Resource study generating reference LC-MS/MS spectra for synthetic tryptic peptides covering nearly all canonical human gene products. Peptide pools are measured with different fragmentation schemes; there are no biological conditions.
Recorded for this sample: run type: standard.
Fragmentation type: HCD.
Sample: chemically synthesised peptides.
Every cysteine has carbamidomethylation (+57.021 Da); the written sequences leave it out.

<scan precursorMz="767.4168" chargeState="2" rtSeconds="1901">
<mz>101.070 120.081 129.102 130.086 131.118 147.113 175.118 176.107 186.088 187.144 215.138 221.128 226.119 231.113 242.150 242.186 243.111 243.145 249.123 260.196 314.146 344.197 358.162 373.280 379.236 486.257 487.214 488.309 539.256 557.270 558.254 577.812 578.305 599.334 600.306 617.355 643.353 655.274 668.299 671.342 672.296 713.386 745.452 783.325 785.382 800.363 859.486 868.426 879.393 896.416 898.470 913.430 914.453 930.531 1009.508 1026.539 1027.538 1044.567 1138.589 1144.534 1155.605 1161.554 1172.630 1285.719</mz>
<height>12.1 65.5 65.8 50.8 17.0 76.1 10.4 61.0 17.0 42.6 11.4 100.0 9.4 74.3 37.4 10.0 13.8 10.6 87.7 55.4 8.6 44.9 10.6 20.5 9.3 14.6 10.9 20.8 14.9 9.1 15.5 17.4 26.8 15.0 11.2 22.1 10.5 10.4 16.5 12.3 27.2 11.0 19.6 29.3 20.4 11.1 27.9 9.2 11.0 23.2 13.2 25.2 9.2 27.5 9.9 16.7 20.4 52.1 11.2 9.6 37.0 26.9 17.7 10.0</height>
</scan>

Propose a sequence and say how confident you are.
1) FTIQNANKEDILK 0.99

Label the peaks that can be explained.
147.113 (y1) | 260.196 (y2) | 373.280 (y3) | 488.309 (y4) | 617.355 (y5) | 745.452 (y6) | 859.486 (y7) | 930.531 (y8) | 1044.567 (y9) | 1172.630 (y10) | 1285.719 (y11) | 643.353 (y11(2+)) | 249.123 (b2) | 1161.554 (b10) | 129.102 (y1-H2O) | 130.086 (y1-NH3) | 242.186 (y2-H2O) | 599.334 (y5-H2O) | 1027.538 (y9-NH3) | 1155.605 (y10-NH3) | 577.812 (y10-H2O(2+)) | 578.305 (y10-NH3(2+)) | 231.113 (b2-H2O) | 344.197 (b3-H2O) | 1144.534 (b10-NH3) | 221.128 (a2) | 186.088 (NA internal) | 187.144 (TI-CO internal) | 215.138 (TI internal) | 242.150 (IQ internal) | 243.111 (QN internal) | 243.145 (NK internal) | 314.146 (QNA internal) | 358.162 (EDI internal) | 486.257 (KEDI internal) | 487.214 (NKED internal) | 101.070 (imm(Q)) | 120.081 (imm(F))

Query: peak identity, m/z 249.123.
You are looking at b2 at m/z 249.123, which corresponds to the first 2 residues (FT), charge 1+.

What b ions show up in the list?
b2 and b10.

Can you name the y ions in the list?
y1, y2, y3, y4, y5, y6, y7, y8, y9, y10 and y11.

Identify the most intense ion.
The annotation at m/z 221.128 is a2, which stands for the first 2 residues (FT), charge 1+, minus CO.